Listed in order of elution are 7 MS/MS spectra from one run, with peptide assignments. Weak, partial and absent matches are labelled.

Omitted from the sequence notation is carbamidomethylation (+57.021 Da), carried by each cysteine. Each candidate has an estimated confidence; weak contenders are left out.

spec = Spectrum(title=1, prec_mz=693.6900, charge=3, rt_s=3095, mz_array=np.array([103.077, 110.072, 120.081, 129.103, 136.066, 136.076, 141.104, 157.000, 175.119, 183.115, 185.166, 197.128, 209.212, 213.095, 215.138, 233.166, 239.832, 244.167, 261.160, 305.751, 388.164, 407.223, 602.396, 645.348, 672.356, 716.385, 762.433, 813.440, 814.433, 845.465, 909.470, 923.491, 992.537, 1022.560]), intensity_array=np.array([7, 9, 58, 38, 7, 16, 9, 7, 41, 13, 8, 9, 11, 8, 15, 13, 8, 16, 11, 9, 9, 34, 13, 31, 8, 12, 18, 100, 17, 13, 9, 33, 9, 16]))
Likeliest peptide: IFMEKGDMVTLPAGIYHR picked at isotope +1 [90%]
Matched peaks:
| m/z | ion |
|---|---|
| 110.072 | Imm-H |
| 120.081 | Imm-F |
| 136.076 | Imm-Y |
| 175.119 | y1 |
| 197.128 | int TL-H2O |
| 215.138 | int TL |
| 233.166 | a2 |
| 261.160 | b2 |
| 407.223 | y7++ |
| 645.348 | y5 |
| 716.385 | y6 |
| 813.440 | y7 |

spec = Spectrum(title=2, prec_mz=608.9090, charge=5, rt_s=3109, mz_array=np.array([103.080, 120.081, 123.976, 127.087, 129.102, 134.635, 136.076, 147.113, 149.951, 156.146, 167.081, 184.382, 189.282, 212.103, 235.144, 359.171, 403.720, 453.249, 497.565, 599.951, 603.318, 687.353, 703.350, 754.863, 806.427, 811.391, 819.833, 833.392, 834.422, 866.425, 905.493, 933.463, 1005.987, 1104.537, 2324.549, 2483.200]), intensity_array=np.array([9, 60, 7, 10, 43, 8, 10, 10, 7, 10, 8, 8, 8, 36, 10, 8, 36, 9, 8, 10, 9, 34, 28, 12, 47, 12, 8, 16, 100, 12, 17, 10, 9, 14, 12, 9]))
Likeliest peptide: YVRPGGGFVPNFQLFEKGDVN(deam)GEKEQK [75%] or YVRPGGGFVPNFQLFEKGDVNGEKEQ(deam)K [5%]
Localization is not certain.
Matched peaks, assuming the first:
| m/z | ion |
|---|---|
| 120.081 | Imm-F |
| 129.102 | y1-H2O |
| 136.076 | Imm-Y |
| 147.113 | y1 |
| 212.103 | int PN |
| 235.144 | a2 |
| 359.171 | int PNF |
| 687.353 | b7 |
| 703.350 | y18+++ |
| 754.863 | y13++ |
| 806.427 | a8 |
| 811.391 | y14++ |
| 833.392 | y7 |
| 834.422 | b8 |
| 866.425 | y15-H2O++ |
| 1005.987 | y17++ |
| 1104.537 | y10 |

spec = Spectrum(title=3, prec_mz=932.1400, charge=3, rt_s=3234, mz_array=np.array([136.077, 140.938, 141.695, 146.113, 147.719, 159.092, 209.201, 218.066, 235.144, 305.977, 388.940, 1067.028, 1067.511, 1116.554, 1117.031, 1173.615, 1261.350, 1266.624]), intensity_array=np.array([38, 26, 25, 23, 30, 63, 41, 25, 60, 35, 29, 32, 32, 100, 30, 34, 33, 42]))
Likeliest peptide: YVWLVYEQDRPLKCDEPILSNR picked at isotope +1 [45%] or YVWLVYEQDRPLKCDEPILSN(deam)R [10%]
Matched peaks, assuming the first:
| m/z | ion |
|---|---|
| 136.077 | Imm-Y |
| 159.092 | Imm-W |
| 235.144 | a2 |
| 1067.028 | y17++ |
| 1116.554 | y18++ |

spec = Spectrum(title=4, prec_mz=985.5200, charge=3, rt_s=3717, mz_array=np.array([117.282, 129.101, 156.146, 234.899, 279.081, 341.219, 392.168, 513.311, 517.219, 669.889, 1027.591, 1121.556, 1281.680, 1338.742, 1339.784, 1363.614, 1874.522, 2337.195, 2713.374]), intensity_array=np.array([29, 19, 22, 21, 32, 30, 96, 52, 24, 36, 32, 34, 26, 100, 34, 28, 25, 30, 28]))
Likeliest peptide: M(ox)MITSQDVLHSWAVPTLGLKTDAIPGR picked at isotope +1 [40%] or MM(ox)ITSQDVLHSWAVPTLGLKTDAIPGR picked at isotope +1 [20%]
Localization is not certain.
Matched peaks, assuming the first:
| m/z | ion |
|---|---|
| 279.081 | b2 |
| 392.168 | b3 |
| 513.311 | y5 |
| 669.889 | y13++ |
| 1027.591 | y10 |
| 1281.680 | y24++ |

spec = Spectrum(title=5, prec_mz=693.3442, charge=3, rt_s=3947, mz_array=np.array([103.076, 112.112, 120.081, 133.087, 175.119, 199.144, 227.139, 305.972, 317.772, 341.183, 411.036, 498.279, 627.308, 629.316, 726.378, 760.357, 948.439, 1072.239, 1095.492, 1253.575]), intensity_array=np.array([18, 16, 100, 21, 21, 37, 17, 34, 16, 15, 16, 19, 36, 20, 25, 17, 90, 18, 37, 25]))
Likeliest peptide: (+26)-LSNTQGVVSAFSTMMSVHR [90%]
Matched peaks:
| m/z | ion |
|---|---|
| 112.112 | a1 |
| 120.081 | Imm-F |
| 175.119 | y1 |
| 199.144 | a2 |
| 227.139 | b2 |
| 341.183 | b3 |
| 498.279 | y4 |
| 627.308 | b6 |
| 629.316 | y5 |
| 726.378 | b7 |
| 760.357 | y6 |
| 948.439 | y8 |
| 1253.575 | y11 |

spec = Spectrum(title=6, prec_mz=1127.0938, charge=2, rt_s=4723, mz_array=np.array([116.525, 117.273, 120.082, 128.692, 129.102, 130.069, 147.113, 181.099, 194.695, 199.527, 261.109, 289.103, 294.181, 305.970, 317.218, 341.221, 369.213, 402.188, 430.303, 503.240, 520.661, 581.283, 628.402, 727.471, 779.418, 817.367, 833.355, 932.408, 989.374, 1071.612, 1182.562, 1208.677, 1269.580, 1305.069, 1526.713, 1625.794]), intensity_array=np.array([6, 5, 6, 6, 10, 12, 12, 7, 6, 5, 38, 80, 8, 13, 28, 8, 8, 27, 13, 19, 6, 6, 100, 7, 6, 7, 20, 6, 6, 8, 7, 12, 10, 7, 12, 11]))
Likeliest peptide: (+26)-MMITSQDVLHSWAVPTLGLK [85%]
Matched peaks:
| m/z | ion |
|---|---|
| 129.102 | y1-H2O |
| 130.069 | a1 |
| 147.113 | y1 |
| 261.109 | a2 |
| 289.103 | b2 |
| 317.218 | y3 |
| 369.213 | int AVPT |
| 402.188 | b3 |
| 430.303 | y4 |
| 503.240 | b4 |
| 628.402 | y6 |
| 727.471 | y7 |
| 833.355 | b7 |
| 1071.612 | y10 |
| 1182.562 | b10 |
| 1208.677 | y11 |
| 1526.713 | b13 |
| 1625.794 | b14 |

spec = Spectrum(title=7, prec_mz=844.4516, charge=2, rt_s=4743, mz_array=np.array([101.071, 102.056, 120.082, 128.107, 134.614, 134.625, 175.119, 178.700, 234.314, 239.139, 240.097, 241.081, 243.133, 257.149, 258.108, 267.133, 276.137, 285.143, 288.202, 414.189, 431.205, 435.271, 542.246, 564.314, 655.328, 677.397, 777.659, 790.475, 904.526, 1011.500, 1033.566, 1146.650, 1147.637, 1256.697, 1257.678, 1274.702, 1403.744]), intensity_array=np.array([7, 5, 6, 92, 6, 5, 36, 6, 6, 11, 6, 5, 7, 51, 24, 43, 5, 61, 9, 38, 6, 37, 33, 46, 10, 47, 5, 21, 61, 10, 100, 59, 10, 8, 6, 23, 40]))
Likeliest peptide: (ac)-LEEQLENLIEFIR [80%]
Matched peaks:
| m/z | ion |
|---|---|
| 101.071 | Imm-Q |
| 102.056 | Imm-E |
| 120.082 | Imm-F |
| 128.107 | a1 |
| 175.119 | y1 |
| 240.097 | int EQ-H2O |
| 243.133 | int LE |
| 257.149 | a2 |
| 258.108 | int EQ |
| 267.133 | b2-H2O |
| 285.143 | b2 |
| 288.202 | y2 |
| 414.189 | b3 |
| 435.271 | y3 |
| 542.246 | b4 |
| 564.314 | y4 |
| 655.328 | b5 |
| 677.397 | y5 |
| 790.475 | y6 |
| 904.526 | y7 |
| 1011.500 | b8 |
| 1033.566 | y8 |
| 1146.650 | y9 |
| 1256.697 | y10-H2O |
| 1257.678 | y10-NH3 |
| 1274.702 | y10 |
| 1403.744 | y11 |

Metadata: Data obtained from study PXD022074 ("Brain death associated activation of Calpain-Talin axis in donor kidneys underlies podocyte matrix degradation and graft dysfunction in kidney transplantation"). Derived from Homo sapiens. Conditions of this sample: run type: fraction series; material: kidney cortex biopsy, pooled; fraction: gel slice 20. Enzyme used for proteolysis: trypsin. The mass spectrometer used for acquisition was Q Exactive HF.